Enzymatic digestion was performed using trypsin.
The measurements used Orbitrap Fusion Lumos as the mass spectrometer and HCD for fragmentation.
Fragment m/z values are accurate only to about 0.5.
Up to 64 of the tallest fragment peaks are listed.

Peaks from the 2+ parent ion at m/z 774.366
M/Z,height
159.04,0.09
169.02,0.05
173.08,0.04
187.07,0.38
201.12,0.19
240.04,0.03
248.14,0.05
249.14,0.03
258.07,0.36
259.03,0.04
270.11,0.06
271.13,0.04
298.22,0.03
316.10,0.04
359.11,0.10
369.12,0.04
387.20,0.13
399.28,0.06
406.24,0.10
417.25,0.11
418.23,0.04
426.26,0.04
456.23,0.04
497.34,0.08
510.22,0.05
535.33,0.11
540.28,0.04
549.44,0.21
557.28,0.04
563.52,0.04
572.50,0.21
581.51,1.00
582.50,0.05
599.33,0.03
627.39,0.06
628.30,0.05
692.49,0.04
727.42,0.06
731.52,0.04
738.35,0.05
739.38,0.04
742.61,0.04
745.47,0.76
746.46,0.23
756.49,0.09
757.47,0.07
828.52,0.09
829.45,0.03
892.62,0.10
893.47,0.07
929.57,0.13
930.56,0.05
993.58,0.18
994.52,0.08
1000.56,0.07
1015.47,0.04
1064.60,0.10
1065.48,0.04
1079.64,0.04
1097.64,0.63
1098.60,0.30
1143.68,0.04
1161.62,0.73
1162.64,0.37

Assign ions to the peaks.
{"159.04": "a(2)", "169.02": "b(2)-H2O", "187.07": "b(2)", "248.14": "y(2)", "258.07": "b(3)", "359.11": "a(4)", "369.12": "b(4)-H2O", "387.20": "b(4)", "406.24": "y(4)", "456.23": "a(5)", "497.34": "y(9)++", "535.33": "y(5)", "572.50": "y(11)-H2O++", "581.51": "y(11)++", "727.42": "y(7)-H2O", "745.47": "y(7)", "746.46": "y(7) M+1", "892.62": "y(8)", "893.47": "y(8) M+1", "993.58": "y(9)", "994.52": "y(9) M+1", "1064.60": "y(10)", "1065.48": "y(10) M+1", "1143.68": "y(11)-H2O", "1161.62": "y(11)", "1162.64": "y(11) M+1"}

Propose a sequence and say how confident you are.
GEAEPATM[+15.9949]PIESATK (confidence 0.99)

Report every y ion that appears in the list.
y2, y4, y5, y7, y8, y9, y10 and y11.

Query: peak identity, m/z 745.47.
Peak m/z 745.47 -> y(7): the last 7 residues (PIESATK), charge 1+.